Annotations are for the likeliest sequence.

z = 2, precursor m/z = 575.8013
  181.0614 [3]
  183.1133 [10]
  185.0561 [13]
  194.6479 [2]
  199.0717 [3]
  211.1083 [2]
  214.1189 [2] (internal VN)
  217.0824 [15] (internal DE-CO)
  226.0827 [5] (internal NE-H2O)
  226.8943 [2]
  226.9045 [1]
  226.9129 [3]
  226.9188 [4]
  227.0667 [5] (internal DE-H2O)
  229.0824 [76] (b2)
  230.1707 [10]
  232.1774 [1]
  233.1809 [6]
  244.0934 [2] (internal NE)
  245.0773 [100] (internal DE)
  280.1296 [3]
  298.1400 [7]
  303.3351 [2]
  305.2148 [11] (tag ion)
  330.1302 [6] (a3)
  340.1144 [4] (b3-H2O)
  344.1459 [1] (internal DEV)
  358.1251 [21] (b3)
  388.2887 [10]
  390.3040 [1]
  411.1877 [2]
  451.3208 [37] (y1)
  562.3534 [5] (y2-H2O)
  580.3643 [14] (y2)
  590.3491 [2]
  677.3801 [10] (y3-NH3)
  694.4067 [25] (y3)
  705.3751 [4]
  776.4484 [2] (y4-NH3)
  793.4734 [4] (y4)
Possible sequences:
  [Acetyl]-ADEVNEK[TMTpro], probability 99%
Modifications: acetylation on the N-terminus and a TMTpro tag on K7
Precursor error: +3.7 ppm
Matched intensity: 79%
Bonds covered: 5 of 6
Measured neutral mass: 1149.588 Da
Order not fixed by the main ion series: A1-D2

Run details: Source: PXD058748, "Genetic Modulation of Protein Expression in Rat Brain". The sample comes from Rattus norvegicus. Experimental condition: material: whole brain. Digested with trypsin. Spectra were acquired by HCD fragmentation; the instrument was Orbitrap Fusion.